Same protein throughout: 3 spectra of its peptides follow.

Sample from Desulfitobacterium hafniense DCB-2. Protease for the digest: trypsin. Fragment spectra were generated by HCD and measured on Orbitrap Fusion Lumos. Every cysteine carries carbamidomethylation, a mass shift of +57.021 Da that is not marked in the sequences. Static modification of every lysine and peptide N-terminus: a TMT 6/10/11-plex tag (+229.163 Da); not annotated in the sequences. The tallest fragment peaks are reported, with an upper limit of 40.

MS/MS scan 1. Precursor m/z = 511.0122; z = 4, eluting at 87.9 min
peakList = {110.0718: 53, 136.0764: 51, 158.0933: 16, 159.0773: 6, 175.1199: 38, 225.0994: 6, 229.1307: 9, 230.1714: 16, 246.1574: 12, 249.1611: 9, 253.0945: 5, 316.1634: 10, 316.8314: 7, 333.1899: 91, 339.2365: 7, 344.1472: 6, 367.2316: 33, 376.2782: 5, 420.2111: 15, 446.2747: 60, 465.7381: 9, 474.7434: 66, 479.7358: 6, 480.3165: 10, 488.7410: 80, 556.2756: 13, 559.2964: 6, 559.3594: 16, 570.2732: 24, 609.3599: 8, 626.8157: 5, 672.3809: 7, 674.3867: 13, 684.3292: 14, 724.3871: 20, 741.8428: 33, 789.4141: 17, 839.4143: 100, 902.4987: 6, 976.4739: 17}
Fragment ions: 839.4143 b5; 333.1899 y3; 488.7410 b6 2+; 446.2747 y4; 110.0718 immonium H; 136.0764 immonium Y; 175.1199 y1; 741.8428 b10 2+; 367.2316 b1; 570.2732 b7 2+; 724.3871 b4; 976.4739 b6; 789.4141 y7; 559.3594 y5; 230.1714 cleaved tag; 158.0933 y1-NH3; 420.2111 b5 2+; 684.3292 b9 2+; 674.3867 y6; 246.1574 y2; 316.1634 y3-NH3; 480.3165 b2; 229.1307 y2-NH3; 609.3599 b3; 339.2365 a1; 159.0773 SA internal; 479.7358 b6-H2O 2+; 902.4987 y8; 344.1472 IDD internal; 225.0994 DH-CO internal; 253.0945 DH internal; 626.8157 b8 2+
Leading candidate: HIEDDHYIDDLLSAR
Posterior probability: 99%

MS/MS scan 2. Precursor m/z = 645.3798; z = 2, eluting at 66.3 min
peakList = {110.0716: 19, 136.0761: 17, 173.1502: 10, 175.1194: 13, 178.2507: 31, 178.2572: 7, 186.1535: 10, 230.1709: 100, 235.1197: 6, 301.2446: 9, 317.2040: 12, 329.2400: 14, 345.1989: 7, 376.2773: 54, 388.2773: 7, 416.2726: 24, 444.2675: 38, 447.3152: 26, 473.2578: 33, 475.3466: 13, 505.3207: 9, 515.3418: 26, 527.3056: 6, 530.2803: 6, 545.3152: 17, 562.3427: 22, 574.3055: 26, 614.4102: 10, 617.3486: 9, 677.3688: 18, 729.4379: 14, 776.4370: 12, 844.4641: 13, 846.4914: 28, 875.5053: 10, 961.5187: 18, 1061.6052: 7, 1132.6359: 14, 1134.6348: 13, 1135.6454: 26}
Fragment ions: 230.1709 cleaved tag; 376.2773 y1; 444.2675 b2; 846.4914 y6; 416.2726 a2; 961.5187 y7; 329.2400 b1; 301.2446 a1; 505.3207 y2
Leading candidate: VDGGNLEK
Posterior probability: 95%

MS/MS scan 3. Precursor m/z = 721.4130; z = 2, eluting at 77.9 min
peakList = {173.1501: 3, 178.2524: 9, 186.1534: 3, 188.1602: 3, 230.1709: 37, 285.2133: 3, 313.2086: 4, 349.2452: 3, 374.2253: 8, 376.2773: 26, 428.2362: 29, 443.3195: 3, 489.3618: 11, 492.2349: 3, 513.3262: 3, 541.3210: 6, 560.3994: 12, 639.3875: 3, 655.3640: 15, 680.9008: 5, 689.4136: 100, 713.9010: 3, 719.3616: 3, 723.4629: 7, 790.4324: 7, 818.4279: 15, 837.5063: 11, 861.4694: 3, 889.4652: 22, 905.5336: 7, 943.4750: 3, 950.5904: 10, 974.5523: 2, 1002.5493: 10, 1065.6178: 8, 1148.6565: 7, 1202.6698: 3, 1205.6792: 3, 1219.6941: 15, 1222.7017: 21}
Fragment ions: 689.4136 parent-CH4SO 2+; 230.1709 cleaved tag; 428.2362 b2-CH4SO; 376.2773 y1; 889.4652 b6-CH4SO; 818.4279 b5-CH4SO; 655.3640 b4-CH4SO; 560.3994 y3; 489.3618 y2; 837.5063 y5; 950.5904 y6; 1002.5493 b7-CH4SO; 1065.6178 y7; 723.4629 y4; 541.3210 b3-CH4SO; 492.2349 b2; 719.3616 b4
Leading candidate: M[+15.9949]DINYAIK
Posterior probability: 99%

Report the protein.
Uncharacterized protein (Dhaf_0245, B8G0P4).

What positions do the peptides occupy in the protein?
MDINYAIK (1-8), VDGGNLEK (74-81), HIEDDHYIDDLLSAR (99-113).

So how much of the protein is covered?
31 of 149 amino acid residues (21%).